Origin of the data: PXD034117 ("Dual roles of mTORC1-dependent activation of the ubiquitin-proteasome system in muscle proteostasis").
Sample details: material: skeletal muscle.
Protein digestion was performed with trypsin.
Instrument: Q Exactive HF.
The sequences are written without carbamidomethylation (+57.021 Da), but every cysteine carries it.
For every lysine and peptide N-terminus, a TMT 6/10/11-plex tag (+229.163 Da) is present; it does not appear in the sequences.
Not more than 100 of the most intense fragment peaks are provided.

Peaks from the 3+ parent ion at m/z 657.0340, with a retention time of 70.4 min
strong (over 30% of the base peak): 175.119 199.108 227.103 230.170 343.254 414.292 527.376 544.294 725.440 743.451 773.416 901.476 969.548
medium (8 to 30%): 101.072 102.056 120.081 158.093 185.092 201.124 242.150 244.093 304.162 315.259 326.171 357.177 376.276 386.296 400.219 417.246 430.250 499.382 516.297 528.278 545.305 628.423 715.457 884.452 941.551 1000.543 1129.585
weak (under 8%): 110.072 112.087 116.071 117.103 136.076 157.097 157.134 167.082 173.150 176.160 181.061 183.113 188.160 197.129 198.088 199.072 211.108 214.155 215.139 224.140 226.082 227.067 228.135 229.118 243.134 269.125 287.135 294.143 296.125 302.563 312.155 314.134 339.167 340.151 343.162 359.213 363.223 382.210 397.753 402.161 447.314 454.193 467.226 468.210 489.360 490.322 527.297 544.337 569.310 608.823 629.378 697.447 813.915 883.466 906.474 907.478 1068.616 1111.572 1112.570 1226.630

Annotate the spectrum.
y1 +R at 175.12, y2 +E at 304.16, y3 +L at 417.25, y4 +Q at 545.31, y6 +DL at 773.42, y7 +Q at 901.48, y8 +V at 1000.54, y9 +E at 1129.59, y10 +P at 1226.63, y14++ at 813.92, b1 +L at 343.25, b2 +A at 414.29, b3 +L at 527.38, b5 +ES at 743.45, b7 +PE at 969.55, b8 +V at 1068.62, y1-NH3 at 158.09, y2-NH3 at 287.14, y3-NH3 at 400.22, y4-H2O at 527.30, y4-NH3 at 528.28, y7-H2O at 883.47, y7-NH3 at 884.45, y9-H2O at 1111.57, b5-H2O at 725.44, a1 at 315.26, a2 at 386.30, a3 at 499.38, a5 at 715.46, a7 at 941.55, internal SP-CO at 157.10, internal SP-H2O at 167.08, internal SP at 185.09, internal PE-CO at 199.11, internal EV-CO at 201.12, internal EV-H2O at 211.11, internal LQ-CO at 214.16, internal LE-CO at 215.14, internal PE at 227.10, internal VQ at 228.14, internal EV at 229.12, internal LQ at 242.15, internal LE at 243.13, internal QD at 244.09, internal ESP-H2O at 296.13, internal ESP at 314.13, internal PEV at 326.17, internal EVQ-H2O at 339.17, internal VQD at 343.16, internal EVQ at 357.18, immonium Q at 101.07, immonium E at 102.06, immonium R-NH3 at 112.09, intact tag at 230.17, y9-H2O iso1 at 1112.57

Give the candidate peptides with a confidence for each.
1. LALESPEVQDLQLER - 99%

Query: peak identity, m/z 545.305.
The peak at m/z 545.305 is y4: the last 4 residues (QLER), charge 1+.

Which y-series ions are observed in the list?
y1, y2, y3, y4, y6, y7, y8, y9, y10 and y14.

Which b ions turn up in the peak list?
b1, b2, b3, b5, b7 and b8.

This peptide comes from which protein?
Vacuolar protein sorting-associated protein 37C (Vps37c, Q8R105), residues 25 to 39.